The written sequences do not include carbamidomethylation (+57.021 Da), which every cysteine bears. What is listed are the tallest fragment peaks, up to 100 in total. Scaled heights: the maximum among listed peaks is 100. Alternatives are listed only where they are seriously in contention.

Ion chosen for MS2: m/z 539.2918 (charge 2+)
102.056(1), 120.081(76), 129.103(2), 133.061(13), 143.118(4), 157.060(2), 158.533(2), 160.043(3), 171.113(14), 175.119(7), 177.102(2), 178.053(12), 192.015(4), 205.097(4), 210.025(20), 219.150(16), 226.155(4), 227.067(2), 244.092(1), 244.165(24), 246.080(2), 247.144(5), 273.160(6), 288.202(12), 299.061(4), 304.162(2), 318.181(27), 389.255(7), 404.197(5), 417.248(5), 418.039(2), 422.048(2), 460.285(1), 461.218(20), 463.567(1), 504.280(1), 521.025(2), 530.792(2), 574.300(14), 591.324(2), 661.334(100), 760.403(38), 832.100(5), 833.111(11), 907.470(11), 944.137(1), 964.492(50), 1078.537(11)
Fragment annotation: 244.165 (y2), 404.197 (y3), 461.218 (y4), 574.300 (y5), 661.334 (y6), 760.403 (y7), 907.470 (y8), 964.492 (y9), 171.113 (b2), 318.181 (b3), 417.248 (b4), 504.280 (b5), 129.103 (y1-H2O), 226.155 (y2-H2O), 143.118 (a2), 389.255 (a4), 177.102 (int GF-CO), 205.097 (int GF), 219.150 (int FV-CO), 247.144 (int FV), 120.081 (imm F)
First choice: IGFVSLGCPK
Assignment confidence: firm, 99%
Formula: C49H80N12O13S
Theoretical neutral mass: 1076.5689 Da
Backbone bonds with an ion: 8 of 9
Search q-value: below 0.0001
Protein match: Ribosomal protein uS12 methylthiotransferase RimO (rimO, P0AEI5)
Observed mass: 1076.569 Da
Order not fixed by the main ion series: P9-K10

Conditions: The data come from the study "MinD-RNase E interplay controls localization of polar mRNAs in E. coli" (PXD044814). The specimen is from Escherichia coli. The sample: strain: chi1488 (minicell-producing); material: minicells (cell poles); extract: anti-GFP pull-down of MS2-GFP-bound RNA, on-bead tryptic digest. Digestion enzyme: trypsin. Instrument used: Q Exactive Plus. Processing: isotope clusters collapsed and converted to charge 1; other peaks left as measured.